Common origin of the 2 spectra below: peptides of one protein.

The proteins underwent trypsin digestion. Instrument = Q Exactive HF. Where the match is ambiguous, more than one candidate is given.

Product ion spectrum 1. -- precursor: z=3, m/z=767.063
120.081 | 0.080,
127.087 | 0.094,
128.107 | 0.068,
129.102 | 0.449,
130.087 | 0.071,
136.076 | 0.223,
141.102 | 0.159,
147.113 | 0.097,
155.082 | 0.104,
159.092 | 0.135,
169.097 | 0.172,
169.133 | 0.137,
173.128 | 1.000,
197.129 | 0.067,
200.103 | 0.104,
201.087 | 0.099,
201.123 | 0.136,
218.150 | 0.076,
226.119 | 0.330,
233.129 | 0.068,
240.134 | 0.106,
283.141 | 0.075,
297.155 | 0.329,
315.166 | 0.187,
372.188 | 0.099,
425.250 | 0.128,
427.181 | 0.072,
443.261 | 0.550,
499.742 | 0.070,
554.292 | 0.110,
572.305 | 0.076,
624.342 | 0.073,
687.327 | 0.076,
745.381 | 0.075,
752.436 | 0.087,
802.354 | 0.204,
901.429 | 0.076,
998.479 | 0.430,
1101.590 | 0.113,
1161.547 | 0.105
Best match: TVPAQKAQKWYPVDDEPQAK
Confidence: 99%
Fragment annotation: 129.102 (y1-H2O); 130.087 (y1-NH3); 136.076 (immonium Y); 141.102 (int PA-CO); 147.113 (y1); 159.092 (immonium W); 169.097 (int PA); 169.133 (int VP-CO); 173.128 (a2); 197.129 (int VP); 200.103 (int AQ); 201.123 (b2); 218.150 (y2); 226.119 (int PQ); 297.155 (int PAQ); 425.250 (y4-H2O); 427.181 (int PVDD); 443.261 (y4); 499.742 (y9++); 554.292 (y5-H2O); 572.305 (y5); 687.327 (y6); 802.354 (y7); 901.429 (y8); 998.479 (y9); 1161.547 (y10)

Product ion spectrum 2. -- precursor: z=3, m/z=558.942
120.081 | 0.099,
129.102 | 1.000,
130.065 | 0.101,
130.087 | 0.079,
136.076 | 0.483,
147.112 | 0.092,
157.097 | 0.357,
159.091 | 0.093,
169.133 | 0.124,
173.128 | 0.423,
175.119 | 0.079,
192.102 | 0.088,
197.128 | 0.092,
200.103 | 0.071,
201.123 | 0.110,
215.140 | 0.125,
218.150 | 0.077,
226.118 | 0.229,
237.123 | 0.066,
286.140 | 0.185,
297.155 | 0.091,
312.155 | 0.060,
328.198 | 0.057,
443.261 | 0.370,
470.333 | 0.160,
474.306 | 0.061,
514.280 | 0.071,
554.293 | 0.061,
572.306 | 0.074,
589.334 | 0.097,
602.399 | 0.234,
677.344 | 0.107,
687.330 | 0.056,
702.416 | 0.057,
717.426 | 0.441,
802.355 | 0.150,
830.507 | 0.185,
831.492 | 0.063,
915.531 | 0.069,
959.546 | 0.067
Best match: AQKWYPVDDEPQAK
Confidence: 99%
Fragment annotation: 129.102 (y1-H2O); 130.087 (y1-NH3); 136.076 (immonium Y); 147.112 (y1); 159.091 (immonium W); 200.103 (b2); 201.123 (y2-NH3); 218.150 (y2); 297.155 (int PQA); 312.155 (int PVD); 328.198 (b3); 443.261 (y4); 514.280 (b4); 554.293 (y5-H2O); 572.306 (y5); 677.344 (b5); 687.330 (y6); 802.355 (y7)

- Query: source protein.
  60S ribosomal protein L6-B (ALT_8142, A0AAN4TDR9, Aspergillus lentulus).

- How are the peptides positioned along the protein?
  TVPAQKAQKWYPVDDEPQAK (18-37), AQKWYPVDDEPQAK (24-37).

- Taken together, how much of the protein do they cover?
  20 of the 200 residues, or 10%.